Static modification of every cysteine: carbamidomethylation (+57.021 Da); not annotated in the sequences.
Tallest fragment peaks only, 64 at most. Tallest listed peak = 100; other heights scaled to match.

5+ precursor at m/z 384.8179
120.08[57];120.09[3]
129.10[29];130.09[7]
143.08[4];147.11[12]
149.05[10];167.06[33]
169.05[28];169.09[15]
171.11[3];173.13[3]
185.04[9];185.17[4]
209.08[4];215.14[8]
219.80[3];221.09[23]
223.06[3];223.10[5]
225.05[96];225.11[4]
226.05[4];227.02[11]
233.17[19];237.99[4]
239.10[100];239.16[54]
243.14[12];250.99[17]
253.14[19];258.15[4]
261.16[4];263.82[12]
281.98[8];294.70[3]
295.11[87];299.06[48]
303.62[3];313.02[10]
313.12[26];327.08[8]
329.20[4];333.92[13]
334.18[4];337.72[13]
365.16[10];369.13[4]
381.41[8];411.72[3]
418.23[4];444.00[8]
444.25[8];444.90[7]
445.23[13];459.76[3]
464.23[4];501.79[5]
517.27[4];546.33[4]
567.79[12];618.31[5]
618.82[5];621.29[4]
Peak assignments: 120.08 immonium F, 129.10 y1-H2O+, 130.09 y1-NH3+, 147.11 y1+, 233.17 a2+, 258.15 y2-H2O+, 261.16 b2+, 263.82 y7+++, 294.70 b5++, 329.20 y6-NH3++, 337.72 y6++, 381.41 parent-NH3^5, 418.23 y4+, 444.90 y12+++, 459.76 y8++, 501.79 b9++, 517.27 y9++, 546.33 y5+, 567.79 y10++, 618.31 y11++, 618.82 y11++ isotope
Peptide candidates:
- FLKKAPTTDEDKKAAEK | 99%
Mods: none
Matched intensity: 23%
Bonds covered: 11 of 16

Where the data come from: Sampled organism(s): Homo sapiens. The protein sample was treated with trypsin for digestion. Fragmentation type: HCD.